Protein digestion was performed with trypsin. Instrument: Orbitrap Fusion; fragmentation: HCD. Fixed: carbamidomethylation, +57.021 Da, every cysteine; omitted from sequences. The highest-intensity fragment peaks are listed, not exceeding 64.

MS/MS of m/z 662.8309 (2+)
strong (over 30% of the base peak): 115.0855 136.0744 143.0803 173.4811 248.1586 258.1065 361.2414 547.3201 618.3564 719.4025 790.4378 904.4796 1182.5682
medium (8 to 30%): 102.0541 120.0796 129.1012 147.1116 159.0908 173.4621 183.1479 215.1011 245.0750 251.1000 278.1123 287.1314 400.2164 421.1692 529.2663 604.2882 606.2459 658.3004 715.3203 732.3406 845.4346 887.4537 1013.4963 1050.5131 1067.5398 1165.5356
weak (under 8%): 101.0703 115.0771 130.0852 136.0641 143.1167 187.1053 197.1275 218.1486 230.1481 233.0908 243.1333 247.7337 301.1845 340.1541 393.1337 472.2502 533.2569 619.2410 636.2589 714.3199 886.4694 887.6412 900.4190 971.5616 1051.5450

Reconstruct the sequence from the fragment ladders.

The 2+ precursor ion, m/z 662.8309, has neutral mass 1323.647 Da.

y ions: C-terminus first, starting mass water plus a proton (19.018):
y1 147.1116: +128.0938 = K
y2 248.1586: +101.0470 = T
y3 361.2414: +113.0828 = L/I
y4 547.3201: +186.0787 = W
y5 618.3564: +71.0363 = A
y6 719.4025: +101.0461 = T
y7 790.4378: +71.0353 = A
y8 904.4796: +114.0418 = N
y9 1067.5398: +163.0602 = Y
y10 1182.5682: +115.0284 = D
Going from the last y ion to the whole peptide (MH+): 142.09 = a mass that would fit A + A

From a start of one proton (1.007), the b ions read from the N-terminal end:
b? 143.0803: +142.0730 = a mass that would fit A + A
b? 258.1065: +115.0262 = D
b? 421.1692: +163.0627 = Y
b? 606.2459: +185.0767 = a gap that could be A + N, or G + Q

Putting the steps together: {142.0730}DYNATAWLTK. This is not a full sequence. L = Leu or Ile.

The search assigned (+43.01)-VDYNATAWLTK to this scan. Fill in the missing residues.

(+43.01)-V weighs 142.074, for the gap of 142.0730.
The whole peptide comes to 1323.646 Da, against 1323.647 measured.

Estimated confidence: fairly high
Ions assigned: 136.0744: Y immonium, 115.0855: a1, 904.4796: y8, 790.4378: y7, 143.0803: b1, 258.1065: b2, 547.3201: y4, 1182.5682: y10, 248.1586: y2, 719.4025: y6, 361.2414: y3, 618.3564: y5, 1067.5398: y9, 147.1116: y1, 887.4537: y8-NH3, 287.1314: int. NAT, 1165.5356: y10-NH3, 278.1123: int. YN, 129.1012: y1-H2O, 606.2459: b5, 159.0908: W immonium, 421.1692: b3, 1050.5131: y9-NH3, 230.1481: y2-H2O, 472.2502: int. TAWL, 130.0852: y1-NH3, 886.4694: y8-H2O